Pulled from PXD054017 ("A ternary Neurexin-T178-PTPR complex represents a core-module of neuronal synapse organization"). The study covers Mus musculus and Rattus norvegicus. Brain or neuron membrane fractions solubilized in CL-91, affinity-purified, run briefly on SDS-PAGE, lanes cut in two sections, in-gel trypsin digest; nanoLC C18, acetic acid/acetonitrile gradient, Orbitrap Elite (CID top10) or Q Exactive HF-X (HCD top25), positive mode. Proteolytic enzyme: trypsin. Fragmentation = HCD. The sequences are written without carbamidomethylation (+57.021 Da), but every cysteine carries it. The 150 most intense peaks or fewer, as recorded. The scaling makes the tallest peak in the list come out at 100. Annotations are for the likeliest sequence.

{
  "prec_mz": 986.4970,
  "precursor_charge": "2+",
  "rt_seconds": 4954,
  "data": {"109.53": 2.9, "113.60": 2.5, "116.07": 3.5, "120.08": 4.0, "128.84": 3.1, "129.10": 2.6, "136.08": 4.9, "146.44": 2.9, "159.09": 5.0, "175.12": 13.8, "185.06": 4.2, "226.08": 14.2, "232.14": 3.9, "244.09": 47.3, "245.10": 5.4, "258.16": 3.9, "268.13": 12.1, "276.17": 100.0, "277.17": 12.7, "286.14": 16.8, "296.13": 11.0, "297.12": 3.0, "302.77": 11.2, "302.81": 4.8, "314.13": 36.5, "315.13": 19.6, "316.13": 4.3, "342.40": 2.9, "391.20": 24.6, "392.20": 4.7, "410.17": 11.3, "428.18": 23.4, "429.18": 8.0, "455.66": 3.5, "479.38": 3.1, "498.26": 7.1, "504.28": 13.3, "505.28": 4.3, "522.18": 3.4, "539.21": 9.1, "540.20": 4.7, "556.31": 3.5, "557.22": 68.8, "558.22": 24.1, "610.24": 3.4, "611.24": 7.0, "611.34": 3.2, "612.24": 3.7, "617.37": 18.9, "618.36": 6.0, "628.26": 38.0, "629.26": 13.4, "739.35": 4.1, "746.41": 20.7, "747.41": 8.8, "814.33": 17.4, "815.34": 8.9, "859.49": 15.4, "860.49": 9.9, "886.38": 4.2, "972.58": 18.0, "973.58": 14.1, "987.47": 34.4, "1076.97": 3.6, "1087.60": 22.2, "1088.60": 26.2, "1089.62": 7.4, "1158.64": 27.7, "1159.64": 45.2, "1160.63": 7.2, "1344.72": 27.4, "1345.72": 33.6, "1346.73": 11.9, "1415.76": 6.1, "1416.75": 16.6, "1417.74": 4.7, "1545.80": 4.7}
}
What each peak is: 175.12 = y1 | 276.17 = y2 | 391.20 = y3 | 504.28 = y4 | 617.37 = y5 | 746.41 = y6 | 859.49 = y7 | 972.58 = y8 | 1087.60 = y9 | 1158.64 = y10 | 1344.72 = y11 | 1415.76 = y12 | 314.13 = b3 | 428.18 = b4 | 557.22 = b5 | 628.26 = b6 | 814.33 = b7 | 258.16 = y2-H2O | 296.13 = b3-H2O | 410.17 = b4-H2O | 539.21 = b5-H2O | 540.20 = b5-NH3 | 610.24 = b6-H2O | 286.14 = a3 | 226.08 = int. NE-H2O | 244.09 = int. NE | 297.12 = int. NEA-H2O | 315.13 = int. NEA | 159.09 = imm. W | 245.10 = int. NE isotope | 277.17 = y2 isotope | 316.13 = int. NEA isotope | 392.20 = y3 isotope | 429.18 = b4 isotope | 505.28 = y4 isotope | 558.22 = b5 isotope | 629.26 = b6 isotope | 747.41 = y6 isotope | 815.34 = b7 isotope | 860.49 = y7 isotope | 973.58 = y8 isotope | 1088.60 = y9 isotope | 1345.72 = y11 isotope | 1346.73 = y11 2nd isotope
Candidates:
1) (fo)-DGLNEAWADLLELIDTR 70%
Observed mass: 1970.979 Da